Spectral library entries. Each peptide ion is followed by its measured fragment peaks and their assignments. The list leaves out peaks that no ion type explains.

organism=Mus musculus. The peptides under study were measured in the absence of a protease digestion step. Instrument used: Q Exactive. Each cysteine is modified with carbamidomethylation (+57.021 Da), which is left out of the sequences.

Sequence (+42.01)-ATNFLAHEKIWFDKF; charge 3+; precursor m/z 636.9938
110.071 23 "imm(H)"; 114.055 33 "b1"; 120.081 100 "imm(F)"; 166.087 36 "y1"; 197.092 14 "b2-H2O"; 215.102 12 "b2"; 244.130 16 "internal DK"; 294.181 39 "y2";
311.135 18 "b3-H2O"; 312.119 8 "b3-NH3"; 329.148 10 "b3"; 363.168 9 "y5-NH3++"; 391.196 13 "y3-H2O"; 395.203 11 "internal HEK"; 409.206 18 "y3"; 476.215 20 "b4";
556.274 17 "y4"; 660.841 20 "y10++"; 717.379 22 "y11++"; 742.354 14 "y5"; 790.919 17 "y12++"
Confidence: firm